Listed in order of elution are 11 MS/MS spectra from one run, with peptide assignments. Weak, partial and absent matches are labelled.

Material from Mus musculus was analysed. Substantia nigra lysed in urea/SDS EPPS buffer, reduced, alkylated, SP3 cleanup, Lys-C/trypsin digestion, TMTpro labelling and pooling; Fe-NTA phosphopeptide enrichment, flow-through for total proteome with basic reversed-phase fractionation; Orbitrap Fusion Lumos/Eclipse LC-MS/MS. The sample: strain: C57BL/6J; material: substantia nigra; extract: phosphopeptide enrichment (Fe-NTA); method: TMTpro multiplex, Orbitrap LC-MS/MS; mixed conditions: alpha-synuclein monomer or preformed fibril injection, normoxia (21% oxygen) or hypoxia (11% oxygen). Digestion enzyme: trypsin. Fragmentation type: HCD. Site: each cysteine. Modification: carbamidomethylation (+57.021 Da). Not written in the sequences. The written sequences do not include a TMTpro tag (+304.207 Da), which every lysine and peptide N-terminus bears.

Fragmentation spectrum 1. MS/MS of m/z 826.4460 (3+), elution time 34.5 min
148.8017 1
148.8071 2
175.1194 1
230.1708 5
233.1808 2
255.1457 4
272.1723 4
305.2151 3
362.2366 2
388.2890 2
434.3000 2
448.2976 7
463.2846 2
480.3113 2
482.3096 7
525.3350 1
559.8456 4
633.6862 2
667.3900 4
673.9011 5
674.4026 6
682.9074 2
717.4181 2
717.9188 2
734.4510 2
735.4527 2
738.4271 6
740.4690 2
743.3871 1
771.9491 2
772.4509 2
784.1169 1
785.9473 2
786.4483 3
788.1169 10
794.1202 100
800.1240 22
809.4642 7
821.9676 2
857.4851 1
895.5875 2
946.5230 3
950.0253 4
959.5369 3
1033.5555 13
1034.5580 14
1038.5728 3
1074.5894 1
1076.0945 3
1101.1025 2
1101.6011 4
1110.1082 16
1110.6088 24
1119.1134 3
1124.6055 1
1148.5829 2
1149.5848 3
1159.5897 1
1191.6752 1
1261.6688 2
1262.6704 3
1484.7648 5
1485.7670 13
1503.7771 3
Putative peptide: GTKPGS[+79.9663]LDSHAAGQPLPR (very high)
Precursor error: +3.1 ppm; Explained intensity: 31%
Annotated peaks:
mz,ion
175.12,y1
255.15,y2-NH3
272.17,y2
305.22,tag ion
362.24,b1
448.30,b3++
463.28,b2
482.31,y4
525.34,b5++
559.85,b6-H3PO4++
667.39,y6
673.90,b8-H3PO4++
674.40,b8-H3PO4++ isotope
717.42,b9-H3PO4++
717.92,b9-H3PO4++ isotope
738.43,y7
785.95,b10-H3PO4++
786.45,b10-H3PO4++ isotope
809.46,y8
895.59,b3
946.52,y9
1033.56,y10
1034.56,y10 isotope
1148.58,y11
1261.67,y12
1484.76,y15-H3PO4

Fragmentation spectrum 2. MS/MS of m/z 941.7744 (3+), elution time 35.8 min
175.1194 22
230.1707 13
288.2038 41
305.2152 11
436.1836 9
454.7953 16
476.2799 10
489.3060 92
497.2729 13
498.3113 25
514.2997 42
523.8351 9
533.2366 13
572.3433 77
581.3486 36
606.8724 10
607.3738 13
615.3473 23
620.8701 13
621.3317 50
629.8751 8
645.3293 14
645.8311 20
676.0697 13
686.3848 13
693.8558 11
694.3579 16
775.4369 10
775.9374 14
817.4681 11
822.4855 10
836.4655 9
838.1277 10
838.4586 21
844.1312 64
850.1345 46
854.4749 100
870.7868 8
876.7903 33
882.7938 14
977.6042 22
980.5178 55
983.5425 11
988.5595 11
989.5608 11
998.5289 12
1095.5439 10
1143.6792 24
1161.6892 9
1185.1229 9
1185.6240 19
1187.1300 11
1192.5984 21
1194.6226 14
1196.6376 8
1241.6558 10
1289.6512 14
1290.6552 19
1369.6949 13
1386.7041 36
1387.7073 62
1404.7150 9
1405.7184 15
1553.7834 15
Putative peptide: unassigned

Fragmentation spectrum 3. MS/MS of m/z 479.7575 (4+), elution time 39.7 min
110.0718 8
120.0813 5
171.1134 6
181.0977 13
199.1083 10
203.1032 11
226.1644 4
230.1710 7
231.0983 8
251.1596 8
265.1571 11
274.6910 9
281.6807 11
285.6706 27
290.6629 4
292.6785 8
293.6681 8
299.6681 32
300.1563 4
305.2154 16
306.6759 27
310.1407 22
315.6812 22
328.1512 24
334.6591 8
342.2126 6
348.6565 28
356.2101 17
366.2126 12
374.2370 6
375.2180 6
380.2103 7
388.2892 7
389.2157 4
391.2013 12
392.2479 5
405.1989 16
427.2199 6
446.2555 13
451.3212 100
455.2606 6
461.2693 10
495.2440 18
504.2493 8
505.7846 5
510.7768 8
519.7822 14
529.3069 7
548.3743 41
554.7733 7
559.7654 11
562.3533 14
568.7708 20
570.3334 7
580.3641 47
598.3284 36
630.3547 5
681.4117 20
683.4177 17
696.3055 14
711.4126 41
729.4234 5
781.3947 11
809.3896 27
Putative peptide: SS[+79.9663]HLPTEVTEK (high) or S[+79.9663]SHLPTEVTEK (very low)
Precursor error: +3.1 ppm; Explained intensity: 68%; Taxon: Mus musculus
Annotated peaks (first sequence):
mz,ion
110.07,imm H
171.11,internal PT-CO
181.10,internal PT-H2O
199.11,internal PT
203.10,internal TE-CO
226.16,y1++
231.10,internal TE
281.68,y2-H2O++
299.67,b3-H3PO4++
305.22,tag ion
310.14,internal PTE-H2O
328.15,internal PTE
348.66,b3++
356.21,b4-H3PO4++
392.25,b1
405.20,b4++
427.22,internal PTEV
446.26,y5-H2O++
451.32,y1
455.26,y5++
461.27,b2-H3PO4
495.24,b6-H2O++
504.25,b6++
505.78,y6++
519.78,b7-H3PO4++
559.77,b7-H2O++
562.35,y2-H2O
568.77,b7++
580.36,y2
598.33,b3-H3PO4
681.41,y3
696.31,b3
711.41,b4-H3PO4
781.39,a4
809.39,b4

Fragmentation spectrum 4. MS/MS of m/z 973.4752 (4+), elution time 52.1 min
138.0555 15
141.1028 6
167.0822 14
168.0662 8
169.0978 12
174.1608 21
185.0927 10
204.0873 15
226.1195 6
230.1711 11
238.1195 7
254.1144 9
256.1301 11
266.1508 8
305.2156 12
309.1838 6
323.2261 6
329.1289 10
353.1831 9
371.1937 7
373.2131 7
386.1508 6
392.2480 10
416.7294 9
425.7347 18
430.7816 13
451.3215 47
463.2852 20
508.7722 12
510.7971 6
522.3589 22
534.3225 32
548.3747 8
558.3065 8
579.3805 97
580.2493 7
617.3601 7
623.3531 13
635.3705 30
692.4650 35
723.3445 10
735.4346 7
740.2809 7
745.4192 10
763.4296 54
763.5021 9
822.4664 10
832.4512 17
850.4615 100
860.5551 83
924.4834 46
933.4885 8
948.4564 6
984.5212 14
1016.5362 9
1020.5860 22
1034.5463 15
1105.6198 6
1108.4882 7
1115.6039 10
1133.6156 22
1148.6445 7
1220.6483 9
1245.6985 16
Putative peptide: SAATQSPSVSSSSSGAEPSALGGGGGS[+79.9663]PGACPALGAK (low) or SAATQSPSVSSSSSGAEPS[+79.9663]ALGGGGGSPGACPALGAK (very low) or SAATQSPSVSS[+79.9663]SSSGAEPSALGGGGGSPGACPALGAK (very low) or SAATQSPSVSSS[+79.9663]SSGAEPSALGGGGGSPGACPALGAK (very low)
Taxon: Mus musculus
Annotated peaks (first sequence):
mz,ion
141.10,internal PA-CO
167.08,internal SP-H2O
169.10,internal PA
185.09,internal SP
226.12,internal PGA
238.12,internal PSA-H2O
256.13,internal PSA
305.22,tag ion
329.13,internal ACP
371.19,internal SPSV
386.15,internal PGAC
392.25,b1
430.78,y6++
451.32,y1
463.29,b2
510.80,y7++
522.36,y2
534.32,b3
579.38,y3
617.36,b4-H2O
623.35,y10++
635.37,b4
692.47,y4
735.43,a5
745.42,b5-H2O
763.43,b5
763.50,y5
822.47,a6
832.45,b6-H2O
850.46,b6
860.56,y6
984.52,y20-H3PO4++
1016.54,b8-H2O
1020.59,y7
1034.55,b8
1105.62,a9
1115.60,b9-H2O
1133.62,b9
1148.64,y9
1220.65,b10
1245.70,y10

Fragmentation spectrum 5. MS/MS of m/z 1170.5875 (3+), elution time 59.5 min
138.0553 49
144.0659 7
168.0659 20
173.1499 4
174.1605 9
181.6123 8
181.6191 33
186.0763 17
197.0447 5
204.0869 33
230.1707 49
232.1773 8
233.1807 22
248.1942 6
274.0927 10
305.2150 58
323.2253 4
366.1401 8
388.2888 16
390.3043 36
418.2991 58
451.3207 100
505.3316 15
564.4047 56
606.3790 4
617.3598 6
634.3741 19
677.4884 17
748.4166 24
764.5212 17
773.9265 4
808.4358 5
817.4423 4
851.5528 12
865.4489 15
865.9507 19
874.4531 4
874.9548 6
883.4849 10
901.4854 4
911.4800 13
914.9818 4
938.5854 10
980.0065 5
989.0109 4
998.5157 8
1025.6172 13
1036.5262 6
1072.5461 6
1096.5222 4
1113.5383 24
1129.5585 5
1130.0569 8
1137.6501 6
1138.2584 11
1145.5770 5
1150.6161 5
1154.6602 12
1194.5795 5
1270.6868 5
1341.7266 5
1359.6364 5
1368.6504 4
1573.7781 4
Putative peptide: ISENYSDKS[+79.9663]DVENADESSSSILK (very high)
Precursor error: +3.6 ppm; Explained intensity: 58%; Taxon: Mus musculus
Annotated peaks:
mz,ion
305.22,tag ion
390.30,a1
418.30,b1
451.32,y1
505.33,b2
564.40,y2
606.38,a3
634.37,b3
677.49,y3
748.42,b4
764.52,y4
851.55,y5
865.45,b10-H3PO4++
865.95,b10-H3PO4++ isotope
883.48,a5
911.48,b5
914.98,b11-H3PO4++
938.59,y6
998.52,b6
1025.62,y7
1036.53,b13-H3PO4++
1096.52,b7-NH3
1113.54,b7
1129.56,b15-H3PO4++
1130.06,b15-H3PO4++ isotope
1154.66,y8

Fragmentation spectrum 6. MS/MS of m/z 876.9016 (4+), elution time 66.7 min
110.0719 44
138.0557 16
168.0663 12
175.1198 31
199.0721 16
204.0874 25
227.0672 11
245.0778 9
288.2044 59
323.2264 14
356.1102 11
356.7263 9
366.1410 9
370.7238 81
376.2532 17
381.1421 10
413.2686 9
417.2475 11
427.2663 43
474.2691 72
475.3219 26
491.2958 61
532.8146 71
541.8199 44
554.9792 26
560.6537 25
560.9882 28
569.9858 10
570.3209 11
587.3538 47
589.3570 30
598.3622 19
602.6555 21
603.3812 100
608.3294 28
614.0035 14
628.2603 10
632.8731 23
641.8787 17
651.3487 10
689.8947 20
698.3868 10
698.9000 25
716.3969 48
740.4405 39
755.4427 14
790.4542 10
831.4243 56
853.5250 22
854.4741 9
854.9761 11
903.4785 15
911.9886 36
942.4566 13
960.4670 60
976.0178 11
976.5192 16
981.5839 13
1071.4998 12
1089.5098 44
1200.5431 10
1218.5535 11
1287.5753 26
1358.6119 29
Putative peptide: AVQHLQTISNLS[+79.9663]EN[+0.9840]QAS[+79.9663]EEEDELGELR (high)
Precursor error: +3.0 ppm; Explained intensity: 80%; Taxon: Mus musculus
Annotated peaks:
mz,ion
110.07,imm H
175.12,y1
227.07,internal EN[+0.9840]-H2O
245.08,internal EN[+0.9840]
288.20,y2
370.72,b4++
376.25,b1
417.25,y3
427.27,b5++
474.27,y4
475.32,b2
491.30,b6++
532.81,b7-H2O++
541.82,b7++
587.35,y5
589.36,b8-H2O++
598.36,b8++
603.38,b3
632.87,b9-H2O++
641.88,b9++
689.89,b10-H2O++
698.39,y6-H2O
698.90,b10++
716.40,y6
740.44,b4
755.44,b11++
831.42,y7
853.53,b5
854.47,b13-H3PO4++
854.98,b13-H3PO4++ isotope
911.99,b14-H3PO4++
942.46,y8-H2O
960.47,y8
976.02,b15-H3PO4++
976.52,b15-H3PO4++ isotope
981.58,b6
1071.50,y9-H2O
1089.51,y9
1200.54,y10-H2O
1218.55,y10
1287.58,y11-H3PO4
1358.61,y12-H3PO4

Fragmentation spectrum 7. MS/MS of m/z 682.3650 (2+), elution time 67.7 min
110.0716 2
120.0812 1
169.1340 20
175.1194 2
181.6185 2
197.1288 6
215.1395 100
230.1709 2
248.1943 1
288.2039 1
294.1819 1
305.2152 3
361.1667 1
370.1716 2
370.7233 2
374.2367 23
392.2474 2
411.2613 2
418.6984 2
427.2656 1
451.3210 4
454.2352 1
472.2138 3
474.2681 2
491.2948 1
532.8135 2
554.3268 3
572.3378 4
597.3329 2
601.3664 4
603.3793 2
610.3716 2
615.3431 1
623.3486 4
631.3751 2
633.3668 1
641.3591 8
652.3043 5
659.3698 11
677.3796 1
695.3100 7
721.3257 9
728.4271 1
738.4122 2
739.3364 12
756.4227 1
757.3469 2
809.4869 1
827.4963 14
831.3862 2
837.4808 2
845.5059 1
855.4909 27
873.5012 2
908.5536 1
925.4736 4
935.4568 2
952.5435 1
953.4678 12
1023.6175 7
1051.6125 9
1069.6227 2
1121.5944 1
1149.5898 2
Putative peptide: S[+79.9663]PTSPVPVPV (very high)
Precursor error: +2.5 ppm; Explained intensity: 57%; Taxon: Mus musculus; Peptide ends: one end was not made by the enzyme
Annotated peaks:
mz,ion
197.13,y2-H2O
215.14,y2
294.18,internal PVP
305.22,tag ion
411.26,y4
472.21,b1
572.34,b3-H3PO4
652.30,b3-H2O
659.37,b4-H3PO4
739.34,b4-H2O
756.42,b5-H3PO4
757.35,b4
855.49,b6-H3PO4
925.47,a6
935.46,b6-H2O
952.54,b7-H3PO4
953.47,b6
1051.61,b8-H3PO4
1121.59,a8
1149.59,b8

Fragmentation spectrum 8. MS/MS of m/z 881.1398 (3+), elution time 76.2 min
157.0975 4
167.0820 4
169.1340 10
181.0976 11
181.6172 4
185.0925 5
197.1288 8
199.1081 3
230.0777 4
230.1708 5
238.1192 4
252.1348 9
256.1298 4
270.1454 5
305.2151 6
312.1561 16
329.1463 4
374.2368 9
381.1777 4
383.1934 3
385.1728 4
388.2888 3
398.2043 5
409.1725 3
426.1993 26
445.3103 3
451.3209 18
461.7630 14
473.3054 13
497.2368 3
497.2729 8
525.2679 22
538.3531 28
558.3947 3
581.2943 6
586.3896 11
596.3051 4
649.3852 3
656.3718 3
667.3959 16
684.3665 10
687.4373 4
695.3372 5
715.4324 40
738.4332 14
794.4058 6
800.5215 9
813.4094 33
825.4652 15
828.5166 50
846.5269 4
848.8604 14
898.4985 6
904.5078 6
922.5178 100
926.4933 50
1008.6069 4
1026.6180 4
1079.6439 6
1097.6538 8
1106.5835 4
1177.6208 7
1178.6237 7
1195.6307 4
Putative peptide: S[+79.9663]VIEIPTAPVDNVPSAESK (very high)
Precursor error: +2.5 ppm; Explained intensity: 86%; Taxon: Mus musculus
Annotated peaks:
mz,ion
157.10,internal PS-CO
167.08,internal PS-H2O
169.13,internal PV-CO
181.10,internal PT-H2O
185.09,internal PS
197.13,internal PV
199.11,internal PT
230.08,internal DN
238.12,internal PSA-H2O
252.13,internal PTA-H2O
256.13,internal PSA
270.15,internal PTA
305.22,tag ion
312.16,internal PVD
329.15,internal VDN
383.19,internal APVD
385.17,internal PSAE
398.20,internal NVPS
426.20,internal PVDN
451.32,y1
461.76,y6++
473.31,b2-H3PO4
525.27,internal PVDNV
538.35,y2
581.29,internal PTAPVD
586.39,b3-H3PO4
649.39,y3-H2O
656.37,a3
667.40,y3
684.37,b3
715.43,b4-H3PO4
738.43,y4
813.41,b4
825.47,y5
828.52,b5-H3PO4
898.50,a5
904.51,y6-H2O
922.52,y6
926.49,b5
1026.62,b7-H3PO4
1097.65,b8-H3PO4
1106.58,b7-H2O
1177.62,b8-H2O
1178.62,b8-H2O isotope
1195.63,b8

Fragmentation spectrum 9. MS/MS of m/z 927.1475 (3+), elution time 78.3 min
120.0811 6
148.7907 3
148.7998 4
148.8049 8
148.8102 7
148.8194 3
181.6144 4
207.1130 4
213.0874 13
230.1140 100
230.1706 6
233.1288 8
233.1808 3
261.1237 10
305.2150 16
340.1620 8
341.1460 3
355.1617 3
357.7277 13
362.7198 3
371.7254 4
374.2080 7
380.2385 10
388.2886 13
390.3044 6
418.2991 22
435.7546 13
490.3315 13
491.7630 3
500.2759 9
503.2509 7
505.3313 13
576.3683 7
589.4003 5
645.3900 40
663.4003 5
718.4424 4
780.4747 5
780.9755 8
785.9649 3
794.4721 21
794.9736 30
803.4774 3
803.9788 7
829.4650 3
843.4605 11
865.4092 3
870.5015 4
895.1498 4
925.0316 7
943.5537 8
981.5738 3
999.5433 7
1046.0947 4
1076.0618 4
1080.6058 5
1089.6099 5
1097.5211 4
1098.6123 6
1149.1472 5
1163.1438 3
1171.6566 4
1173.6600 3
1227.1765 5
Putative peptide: LSAS[+79.9663]PQEVGKPYLESFQPN (very high)
Precursor error: +2.9 ppm; Explained intensity: 66%; Taxon: Mus musculus; Peptide ends: one end was not made by the enzyme
Annotated peaks:
mz,ion
120.08,imm F
213.09,y2-NH3
230.11,y2
233.13,internal PY-CO
261.12,internal PY
305.22,tag ion
340.16,y3-H2O
341.15,y3-NH3
355.16,internal PQE
374.21,internal PYL
390.30,a1
418.30,b1
490.33,internal GK
503.25,internal PYLE
505.33,b2
576.37,b3
589.40,internal VGK
645.39,b4-H3PO4
718.44,internal EVGK
794.47,b10-H3PO4++
794.97,b10-H3PO4++ isotope
843.46,b10++
870.50,b6-H3PO4
943.55,internal PQEVGK
999.54,b7-H3PO4
1097.52,b7
1098.61,b8-H3PO4

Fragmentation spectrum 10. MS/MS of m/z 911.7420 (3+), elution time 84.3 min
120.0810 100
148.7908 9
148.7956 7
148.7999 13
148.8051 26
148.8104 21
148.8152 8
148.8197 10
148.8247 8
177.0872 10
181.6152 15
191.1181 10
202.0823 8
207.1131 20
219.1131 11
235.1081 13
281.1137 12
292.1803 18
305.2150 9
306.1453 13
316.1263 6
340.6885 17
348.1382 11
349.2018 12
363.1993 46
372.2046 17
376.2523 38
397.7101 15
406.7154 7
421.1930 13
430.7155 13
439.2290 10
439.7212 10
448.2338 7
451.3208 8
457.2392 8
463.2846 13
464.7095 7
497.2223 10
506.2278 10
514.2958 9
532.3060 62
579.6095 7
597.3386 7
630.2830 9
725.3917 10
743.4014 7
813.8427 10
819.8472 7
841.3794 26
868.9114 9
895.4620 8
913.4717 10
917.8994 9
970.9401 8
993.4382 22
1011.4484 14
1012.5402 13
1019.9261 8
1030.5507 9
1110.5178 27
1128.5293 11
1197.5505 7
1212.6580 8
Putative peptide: ASS[+79.9663]PNSTVSNNSTEGFGGIMSFAS (high)
Precursor error: +2.9 ppm; Explained intensity: 38%; Taxon: Mus musculus; Peptide ends: one end was not made by the enzyme
Annotated peaks:
mz,ion
120.08,imm F
177.09,y2
305.22,tag ion
306.15,y3-H2O
316.13,internal SNN
376.25,b1
463.28,b2
532.31,b3-H3PO4
630.28,b3
743.40,b5-H3PO4
841.38,b5
1011.45,b7-H2O
1030.55,b8-H3PO4
1110.52,b8-H2O
1128.53,b8
1197.55,b9-H2O

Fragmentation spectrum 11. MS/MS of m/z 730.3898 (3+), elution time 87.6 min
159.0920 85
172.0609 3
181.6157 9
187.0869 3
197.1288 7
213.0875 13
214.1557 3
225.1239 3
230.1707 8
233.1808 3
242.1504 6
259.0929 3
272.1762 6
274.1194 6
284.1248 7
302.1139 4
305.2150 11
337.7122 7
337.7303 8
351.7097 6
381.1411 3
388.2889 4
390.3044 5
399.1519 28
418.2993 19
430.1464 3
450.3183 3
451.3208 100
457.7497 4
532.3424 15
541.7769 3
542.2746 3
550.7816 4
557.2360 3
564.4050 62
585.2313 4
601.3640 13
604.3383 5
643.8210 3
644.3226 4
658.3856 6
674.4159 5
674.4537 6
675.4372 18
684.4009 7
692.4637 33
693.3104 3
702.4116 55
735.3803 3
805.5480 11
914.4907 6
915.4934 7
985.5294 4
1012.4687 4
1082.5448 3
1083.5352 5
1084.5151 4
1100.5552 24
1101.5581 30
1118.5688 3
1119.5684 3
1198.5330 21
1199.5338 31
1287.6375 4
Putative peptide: LNS[+79.9663]TPDADWLQLK (moderate) or LNST[+79.9663]PDADWLQLK (very low)
Taxon: Mus musculus
Annotated peaks (first sequence):
mz,ion
159.09,imm W
213.09,internal PD
214.16,internal LQ-CO
242.15,internal LQ
274.12,internal DW-CO
284.12,internal PDA
302.11,internal DW
305.22,tag ion
390.30,a1
399.15,internal PDAD
418.30,b1
451.32,y1
532.34,b2
564.41,y2
585.23,internal PDADW
601.36,b3-H3PO4
674.45,y3-H2O
675.44,y3-NH3
692.46,y3
702.41,b4-H3PO4
805.55,y4
914.49,b6-H3PO4
915.49,b6-H3PO4 isotope
985.53,b7-H3PO4
1012.47,b6
1100.56,b8-H3PO4
1101.56,b8-H3PO4 isotope
1198.53,b8
1199.53,b8 isotope